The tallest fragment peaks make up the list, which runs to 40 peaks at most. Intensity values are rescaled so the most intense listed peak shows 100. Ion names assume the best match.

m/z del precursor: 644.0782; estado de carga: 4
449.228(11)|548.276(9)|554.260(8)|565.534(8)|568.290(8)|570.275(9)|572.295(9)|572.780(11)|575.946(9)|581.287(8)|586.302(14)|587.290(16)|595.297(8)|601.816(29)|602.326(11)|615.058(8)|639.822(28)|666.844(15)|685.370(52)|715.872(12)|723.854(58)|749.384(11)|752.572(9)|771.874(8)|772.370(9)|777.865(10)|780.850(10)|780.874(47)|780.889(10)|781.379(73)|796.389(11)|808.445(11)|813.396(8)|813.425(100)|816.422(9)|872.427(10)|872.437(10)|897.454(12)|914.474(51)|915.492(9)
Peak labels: 586.30 (y4), 685.37 (y5 +V), 813.43 (y6 +Q), 914.47 (y7 +T), 601.82 (b11(2+)), 723.85 (b13(2+) +ED), 780.87 (b14(2+) +N), 568.29 (y4-H2O), 897.45 (y7-NH3), 449.23 (y7-NH3(2+)), 771.87 (b14-H2O(2+)), 772.37 (b14-NH3(2+)), 872.43 (b16-NH3(2+)), 639.82 (parent-NH3(4+)), 781.38 (b14(2+) iso1)
Peptide candidates:
1) AVDVKRFNSANEDNVTQVRTFY (prob. 0.90)
Modified residues: none
Mass error: +6.5 ppm
Explained intensity: 67%
Protein: Catalase (Cat, P24270)
Protein's organism: Mus musculus
Order not shown by the fragments: A1-N11, E12-D13, R19-Y22

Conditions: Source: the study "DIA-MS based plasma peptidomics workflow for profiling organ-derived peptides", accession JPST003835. The material is from Mus musculus. Experimental condition: material: liver; extract: endogenous peptide extract. Note that the peptides were measured with no protease digestion. The peptides were measured on timsTOF HT.